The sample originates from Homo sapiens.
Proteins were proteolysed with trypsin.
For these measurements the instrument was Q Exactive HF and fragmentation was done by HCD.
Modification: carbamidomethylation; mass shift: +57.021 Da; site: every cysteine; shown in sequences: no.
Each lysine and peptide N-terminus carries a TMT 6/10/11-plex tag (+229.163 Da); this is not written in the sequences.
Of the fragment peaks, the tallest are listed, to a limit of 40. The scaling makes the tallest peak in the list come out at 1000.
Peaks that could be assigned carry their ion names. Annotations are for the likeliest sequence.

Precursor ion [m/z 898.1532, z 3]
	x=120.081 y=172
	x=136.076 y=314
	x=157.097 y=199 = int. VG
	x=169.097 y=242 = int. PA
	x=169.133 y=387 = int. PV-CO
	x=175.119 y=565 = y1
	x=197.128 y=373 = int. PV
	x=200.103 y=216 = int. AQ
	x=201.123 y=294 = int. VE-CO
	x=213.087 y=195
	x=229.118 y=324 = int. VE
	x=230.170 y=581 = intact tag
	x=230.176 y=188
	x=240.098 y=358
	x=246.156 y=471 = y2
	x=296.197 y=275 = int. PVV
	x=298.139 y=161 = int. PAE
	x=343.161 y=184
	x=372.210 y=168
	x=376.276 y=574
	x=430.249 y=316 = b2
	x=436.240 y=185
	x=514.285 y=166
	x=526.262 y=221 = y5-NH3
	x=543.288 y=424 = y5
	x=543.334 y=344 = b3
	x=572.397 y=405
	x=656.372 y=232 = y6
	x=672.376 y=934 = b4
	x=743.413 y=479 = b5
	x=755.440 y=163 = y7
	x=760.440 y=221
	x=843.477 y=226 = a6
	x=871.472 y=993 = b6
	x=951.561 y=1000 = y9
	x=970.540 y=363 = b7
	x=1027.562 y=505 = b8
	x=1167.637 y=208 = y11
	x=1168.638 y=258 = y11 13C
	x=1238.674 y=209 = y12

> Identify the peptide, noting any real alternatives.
{"AELEAQVGVEQAASEPVVLPAEAR": "almost certain"}

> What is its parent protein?
Pecanex-like protein 3 (PCNX3, Q9H6A9), residues 523 to 546.

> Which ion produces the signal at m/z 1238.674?
The identity of the m/z 1238.674 peak is y12: the last 12 residues (ASEPVVLPAEAR), charge 1+.

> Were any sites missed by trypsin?
None were missed.